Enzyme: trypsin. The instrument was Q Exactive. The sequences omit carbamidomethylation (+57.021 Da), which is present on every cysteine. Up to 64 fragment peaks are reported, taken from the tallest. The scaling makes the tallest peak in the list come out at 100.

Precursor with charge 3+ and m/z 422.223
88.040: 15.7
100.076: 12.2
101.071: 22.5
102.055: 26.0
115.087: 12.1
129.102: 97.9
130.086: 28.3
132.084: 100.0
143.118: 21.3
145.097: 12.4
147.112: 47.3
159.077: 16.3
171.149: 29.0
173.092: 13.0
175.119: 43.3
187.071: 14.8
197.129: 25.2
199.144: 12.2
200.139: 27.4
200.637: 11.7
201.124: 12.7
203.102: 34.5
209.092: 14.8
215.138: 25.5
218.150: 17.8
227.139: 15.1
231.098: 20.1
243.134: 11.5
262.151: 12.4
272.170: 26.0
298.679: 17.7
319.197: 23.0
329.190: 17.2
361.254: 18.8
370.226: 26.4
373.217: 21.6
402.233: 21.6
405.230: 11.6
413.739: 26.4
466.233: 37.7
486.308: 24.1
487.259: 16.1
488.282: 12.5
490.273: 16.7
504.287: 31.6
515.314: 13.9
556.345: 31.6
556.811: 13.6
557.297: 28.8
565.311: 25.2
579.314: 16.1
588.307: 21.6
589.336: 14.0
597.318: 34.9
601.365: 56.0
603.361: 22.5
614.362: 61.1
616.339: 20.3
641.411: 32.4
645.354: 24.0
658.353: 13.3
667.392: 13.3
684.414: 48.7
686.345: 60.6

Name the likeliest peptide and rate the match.
ATRVEEIM[Oxidation]TAK
Confidence: confident

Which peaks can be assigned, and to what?
147.112 -> y1 +K | 218.150 -> y2 +A | 319.197 -> y3 +T | 466.233 -> y4 +M[Oxidation] | 579.314 -> y5 +I | 597.318 -> y10++ | 173.092 -> b2 +AT | 329.190 -> b3 +R | 557.297 -> b5 +VE | 686.345 -> b6 +E | 129.102 -> y1-H2O | 130.086 -> y1-NH3 | 200.139 -> y2-H2O | 201.124 -> y2-NH3 | 402.233 -> y4-CH4SO | 515.314 -> y5-CH4SO | 565.311 -> y10-CH4SO++ | 588.307 -> y10-H2O++ | 145.097 -> a2 | 658.353 -> a6 | 102.055 -> imm(E)

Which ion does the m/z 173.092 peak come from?
Ion b2 is the peak at m/z 173.092: the first 2 residues (AT), charge 1+.

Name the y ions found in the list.
y1, y2, y3, y4, y5 and y10.

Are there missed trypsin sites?
1 altogether: after R3.